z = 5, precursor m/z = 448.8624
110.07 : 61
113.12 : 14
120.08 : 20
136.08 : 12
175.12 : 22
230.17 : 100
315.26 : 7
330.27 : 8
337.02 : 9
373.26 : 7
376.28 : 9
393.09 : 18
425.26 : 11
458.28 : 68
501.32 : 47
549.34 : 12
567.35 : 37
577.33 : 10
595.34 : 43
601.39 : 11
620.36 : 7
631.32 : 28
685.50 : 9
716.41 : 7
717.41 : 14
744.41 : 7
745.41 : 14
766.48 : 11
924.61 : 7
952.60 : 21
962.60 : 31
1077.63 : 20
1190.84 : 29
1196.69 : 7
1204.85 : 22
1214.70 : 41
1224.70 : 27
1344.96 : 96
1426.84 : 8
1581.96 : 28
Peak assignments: {"y1": 175.12, "y4": 766.48, "b2": 458.28, "b3": 595.34, "b4": 952.60, "b6": 1214.70, "y6-64": 962.60, "y7-64": 1077.63, "y8-64": 1224.70, "y9-64": 1581.96, "b3-18": 577.33, "b6-18": 1196.69, "a1": 315.26, "a3": 567.35, "a4": 924.61, "internal K(+229.16)FD": 620.36, "immonium H": 110.07, "immonium F": 120.08, "immonium Y": 136.08, "intact tag": 230.17}
Candidates:
1. (+229.16)-LDHK(+229.16)FDLM(+15.99)YAK(+229.16)R, 99%
Modifications: a TMT 6/10/11-plex tag on the N-terminus, a TMT 6/10/11-plex tag on K4, oxidation on M8 and a TMT 6/10/11-plex tag on K11
Chemical formula: C94[13C]12H169N22[15N]3O25S
Theoretical neutral mass: 2239.2756 Da
Measured neutral mass: 2239.276 Da
Residues whose order the peaks leave open: L1-D2, F5-D6, L7-M8, Y9-K11

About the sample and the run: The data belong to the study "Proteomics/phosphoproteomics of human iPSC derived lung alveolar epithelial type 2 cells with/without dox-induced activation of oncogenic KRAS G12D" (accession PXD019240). Material from Homo sapiens was analysed. Experimental condition: strain: iPSC line with NKX2-1 GFP and SFTPC tdTomato reporters; material: iPSC-derived alveolar epithelial type 2 cells; genotype: doxycycline-inducible KRAS G12D in AAVS1; extract: whole proteome; tmt mix: doxycycline vs vehicle. The protein sample was treated with trypsin for digestion. The instrument used was Q Exactive HF-X. These are deconvoluted peaks, so an ion of higher charge, the precursor included, can appear at its 1+ m/z.